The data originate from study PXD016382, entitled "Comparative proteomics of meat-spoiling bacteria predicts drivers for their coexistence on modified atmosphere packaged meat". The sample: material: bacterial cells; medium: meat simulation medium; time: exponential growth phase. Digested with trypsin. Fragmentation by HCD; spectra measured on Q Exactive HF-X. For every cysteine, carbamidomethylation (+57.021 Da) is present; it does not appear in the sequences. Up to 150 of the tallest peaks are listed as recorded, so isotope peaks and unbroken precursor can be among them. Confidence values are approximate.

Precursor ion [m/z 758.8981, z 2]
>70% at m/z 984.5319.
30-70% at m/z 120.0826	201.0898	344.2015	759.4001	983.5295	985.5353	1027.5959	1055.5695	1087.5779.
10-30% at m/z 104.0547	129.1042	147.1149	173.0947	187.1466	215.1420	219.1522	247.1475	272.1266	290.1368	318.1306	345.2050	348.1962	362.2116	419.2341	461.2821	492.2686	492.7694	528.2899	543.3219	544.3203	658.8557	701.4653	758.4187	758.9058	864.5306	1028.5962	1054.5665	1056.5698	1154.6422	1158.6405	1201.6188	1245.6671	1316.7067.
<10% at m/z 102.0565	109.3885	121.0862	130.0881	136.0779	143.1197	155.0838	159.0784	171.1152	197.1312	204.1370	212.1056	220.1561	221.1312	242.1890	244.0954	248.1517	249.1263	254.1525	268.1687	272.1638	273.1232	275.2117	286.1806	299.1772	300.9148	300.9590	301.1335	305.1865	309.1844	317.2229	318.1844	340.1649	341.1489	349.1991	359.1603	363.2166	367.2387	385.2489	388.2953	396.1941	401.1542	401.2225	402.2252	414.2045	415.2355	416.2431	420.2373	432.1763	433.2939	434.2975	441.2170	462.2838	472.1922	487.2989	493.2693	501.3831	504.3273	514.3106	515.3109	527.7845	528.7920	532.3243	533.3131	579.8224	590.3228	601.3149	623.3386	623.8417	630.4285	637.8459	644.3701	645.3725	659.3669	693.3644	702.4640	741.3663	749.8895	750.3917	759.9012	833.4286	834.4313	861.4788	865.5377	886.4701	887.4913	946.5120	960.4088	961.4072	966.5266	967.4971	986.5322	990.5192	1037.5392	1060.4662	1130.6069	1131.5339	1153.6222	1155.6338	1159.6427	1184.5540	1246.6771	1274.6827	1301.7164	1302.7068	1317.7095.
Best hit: AEASMYYAELLKK
Est. probability: 99%
Formula: C69H109N15O21S; Precursor error: +11.4 ppm; Backbone bonds with an ion: 11 of 12; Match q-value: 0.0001; From protein: Putative pre-16S rRNA nuclease (CKN69_11370, A0A2R8A1L7); Neutral mass: 1515.782 Da; Order not shown by the fragments: A1-E2
Explained peaks: immonium E at 102.0565 | immonium M at 104.0547 | y1-H2O at 129.1042 | y1-NH3 at 130.0881 | immonium Y at 136.0779 | y1 at 147.1149 | a2 at 173.0947 | b2 at 201.0898 | b3 at 272.1266 | y2 at 275.2117 | b4-H2O at 341.1489 | b4 at 359.1603 | y3 at 388.2953 | b5-H2O at 472.1922 | y4 at 501.3831 | y9++ at 579.8224 | y10++ at 623.3386 | y10++ 13C at 623.8417 | y5 at 630.4285 | y11++ at 658.8557 | y6 at 701.4653 | y6 13C at 702.4640 | parent-H2O++ at 749.8895 | parent-H2O++ 13C at 750.3917 | y7 at 864.5306 | y7 13C at 865.5377 | y8 at 1027.5959 | y8 13C at 1028.5962 | y9 at 1158.6405 | y9 13C at 1159.6427 | y10 at 1245.6671 | y10 13C at 1246.6771 | y11 at 1316.7067 | y11 13C at 1317.7095
Apparently also in the isolation window: LTFVAPNQTPEGIK, charge 2, m/z 757.93; its peaks: b2 at 215.1420 | y3 at 317.2229 | b3 at 362.2116 | b4 at 461.2821 | y5 at 543.3219 | y6 at 644.3701 | y8 at 886.4701 | y9 at 983.5295 | y10 at 1054.5665